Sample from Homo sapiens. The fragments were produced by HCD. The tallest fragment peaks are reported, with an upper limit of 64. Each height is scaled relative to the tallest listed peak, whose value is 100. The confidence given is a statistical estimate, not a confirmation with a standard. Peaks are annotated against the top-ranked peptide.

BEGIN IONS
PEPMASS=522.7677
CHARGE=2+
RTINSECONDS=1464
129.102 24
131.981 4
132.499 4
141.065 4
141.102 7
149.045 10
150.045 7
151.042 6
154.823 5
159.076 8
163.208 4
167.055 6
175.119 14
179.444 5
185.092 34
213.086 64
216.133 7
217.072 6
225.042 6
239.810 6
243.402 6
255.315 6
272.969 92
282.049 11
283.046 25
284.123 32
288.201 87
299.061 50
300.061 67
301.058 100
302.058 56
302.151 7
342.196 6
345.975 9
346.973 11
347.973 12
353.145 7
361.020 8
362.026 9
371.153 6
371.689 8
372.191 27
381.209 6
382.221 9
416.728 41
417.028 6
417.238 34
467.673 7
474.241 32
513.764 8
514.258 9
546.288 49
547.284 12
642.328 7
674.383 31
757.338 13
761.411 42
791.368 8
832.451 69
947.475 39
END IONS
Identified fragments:
175.12 → y1+
288.20 → y2+
546.29 → y4+
674.38 → y5+
761.41 → y6+
381.21 → y6++
832.45 → y7+
416.73 → y7++
947.48 → y8+
474.24 → y8++
213.09 → b2+
284.12 → b3+
371.15 → b4+
757.34 → b7+
353.15 → b4-H2O+
185.09 → a2+
513.76 → precursor-H2O++
514.26 → precursor-NH3++
141.07 → internal AS-H2O
159.08 → internal AS
216.13 → internal SK
Candidates, best first:
- PDASKEELR [99%]
PTMs: none | Calculated mass: 1043.5247 Da | Precursor mass error: -3.7 ppm | Matched intensity: 46% | Backbone bonds with an ion: 7 of 8 | Organism: Homo sapiens | Neutral mass: 1043.521 Da